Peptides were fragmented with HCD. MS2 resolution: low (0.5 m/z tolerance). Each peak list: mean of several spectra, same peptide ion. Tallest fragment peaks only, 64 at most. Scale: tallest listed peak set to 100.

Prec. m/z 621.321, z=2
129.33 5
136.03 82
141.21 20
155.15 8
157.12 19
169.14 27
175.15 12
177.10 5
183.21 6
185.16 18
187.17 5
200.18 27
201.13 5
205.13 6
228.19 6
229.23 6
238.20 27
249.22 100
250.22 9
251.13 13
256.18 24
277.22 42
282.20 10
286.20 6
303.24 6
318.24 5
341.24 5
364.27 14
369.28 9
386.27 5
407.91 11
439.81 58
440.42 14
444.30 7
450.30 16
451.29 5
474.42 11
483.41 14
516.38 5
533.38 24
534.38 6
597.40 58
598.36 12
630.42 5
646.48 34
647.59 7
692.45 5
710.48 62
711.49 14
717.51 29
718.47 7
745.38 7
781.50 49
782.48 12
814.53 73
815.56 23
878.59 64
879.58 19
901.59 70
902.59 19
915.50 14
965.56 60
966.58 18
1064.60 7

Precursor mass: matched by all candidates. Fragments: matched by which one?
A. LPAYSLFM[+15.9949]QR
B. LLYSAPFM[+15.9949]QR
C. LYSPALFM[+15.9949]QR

C: LYSPALFM[+15.9949]QR. Matched b and y ions per candidate: 7 for A, 4 for B and 12 for C.

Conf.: 99%
Peak annotations:
- 136.03: immonium Y
- 157.12: y1-H2O
- 175.15: y1
- 249.22: a2
- 277.22: b2
- 286.20: y2-NH3
- 303.24: y2
- 364.27: b3
- 439.81: y7++
- 444.30: b4-NH3
- 450.30: y3
- 451.29: y3 13C
- 474.42: y8-H2O++
- 483.41: y8++
- 597.40: y4
- 598.36: y4 13C
- 692.45: y5-H2O
- 710.48: y5
- 711.49: y5 13C
- 781.50: y6
- 782.48: y6 13C
- 878.59: y7
- 879.58: y7 13C
- 965.56: y8
- 966.58: y8 13C